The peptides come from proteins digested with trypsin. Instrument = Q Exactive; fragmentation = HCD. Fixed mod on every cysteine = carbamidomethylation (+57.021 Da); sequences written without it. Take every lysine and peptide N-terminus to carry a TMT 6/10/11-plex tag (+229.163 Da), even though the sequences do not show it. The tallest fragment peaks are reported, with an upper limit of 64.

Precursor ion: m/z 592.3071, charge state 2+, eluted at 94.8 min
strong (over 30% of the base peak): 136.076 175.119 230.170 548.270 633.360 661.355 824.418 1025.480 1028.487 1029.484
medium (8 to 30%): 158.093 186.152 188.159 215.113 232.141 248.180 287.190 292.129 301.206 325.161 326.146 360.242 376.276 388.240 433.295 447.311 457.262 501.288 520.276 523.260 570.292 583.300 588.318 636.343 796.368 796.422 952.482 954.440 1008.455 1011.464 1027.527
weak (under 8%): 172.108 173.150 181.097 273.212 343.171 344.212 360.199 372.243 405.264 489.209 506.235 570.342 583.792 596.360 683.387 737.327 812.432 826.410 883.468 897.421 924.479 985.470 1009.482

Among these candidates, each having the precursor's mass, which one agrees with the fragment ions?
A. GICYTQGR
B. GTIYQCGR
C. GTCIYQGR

Answer: C

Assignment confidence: confident
Fragment annotation: 230.170 (whole tag) | 548.270 (b3) | 661.355 (b4) | 136.076 (imm. Y) | 175.119 (y1) | 633.360 (a4) | 824.418 (b5) | 158.093 (y1-NH3) | 520.276 (a3) | 292.129 (internal YQ) | 388.240 (b2) | 952.482 (b6) | 232.141 (y2) | 583.300 (precursor-H2O²⁺) | 796.422 (a5) | 636.343 (y5) | 523.260 (y4) | 215.113 (y2-NH3) | 360.242 (a2) | 287.190 (b1) | 796.368 (y6) | 343.171 (y3-NH3) | 506.235 (y4-NH3) | 1009.482 (b7) | 897.421 (y7) | 360.199 (y3) | 924.479 (a6) | 583.792 (precursor-NH3²⁺)